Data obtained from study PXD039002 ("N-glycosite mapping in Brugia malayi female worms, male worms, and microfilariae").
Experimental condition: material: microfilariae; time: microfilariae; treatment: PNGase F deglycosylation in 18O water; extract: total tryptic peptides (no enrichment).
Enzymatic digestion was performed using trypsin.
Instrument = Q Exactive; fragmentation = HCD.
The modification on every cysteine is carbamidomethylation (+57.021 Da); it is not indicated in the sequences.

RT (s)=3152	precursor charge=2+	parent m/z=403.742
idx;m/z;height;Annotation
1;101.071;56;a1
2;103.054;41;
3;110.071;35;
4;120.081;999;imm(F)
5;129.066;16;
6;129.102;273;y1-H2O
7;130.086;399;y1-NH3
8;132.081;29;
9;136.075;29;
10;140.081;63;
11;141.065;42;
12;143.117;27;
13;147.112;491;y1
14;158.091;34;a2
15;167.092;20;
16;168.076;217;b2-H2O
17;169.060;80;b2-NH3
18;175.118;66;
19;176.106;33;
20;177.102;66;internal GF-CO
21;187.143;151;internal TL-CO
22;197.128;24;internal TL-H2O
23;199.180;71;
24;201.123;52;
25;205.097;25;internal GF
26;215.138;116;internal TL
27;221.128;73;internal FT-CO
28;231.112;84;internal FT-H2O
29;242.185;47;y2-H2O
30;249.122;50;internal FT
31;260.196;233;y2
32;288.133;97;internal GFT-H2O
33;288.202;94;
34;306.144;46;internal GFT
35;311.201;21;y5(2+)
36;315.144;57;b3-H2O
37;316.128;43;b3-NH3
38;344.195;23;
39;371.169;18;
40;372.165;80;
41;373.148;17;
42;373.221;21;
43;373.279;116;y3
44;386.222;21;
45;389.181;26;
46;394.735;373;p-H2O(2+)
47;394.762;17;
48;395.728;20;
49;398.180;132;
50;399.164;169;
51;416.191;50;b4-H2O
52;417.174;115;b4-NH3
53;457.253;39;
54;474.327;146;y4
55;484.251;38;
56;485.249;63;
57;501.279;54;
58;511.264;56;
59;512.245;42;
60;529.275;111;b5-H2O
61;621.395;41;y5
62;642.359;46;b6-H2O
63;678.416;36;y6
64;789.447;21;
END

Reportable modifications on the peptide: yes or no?
No, nothing to report.

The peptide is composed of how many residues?
Peptide length = 7 residues.

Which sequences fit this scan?
QGFTLIK (near certain)

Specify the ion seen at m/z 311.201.
The ion observed at m/z 311.201 is y5(2+). It represents the last 5 residues (FTLIK), charge 2+.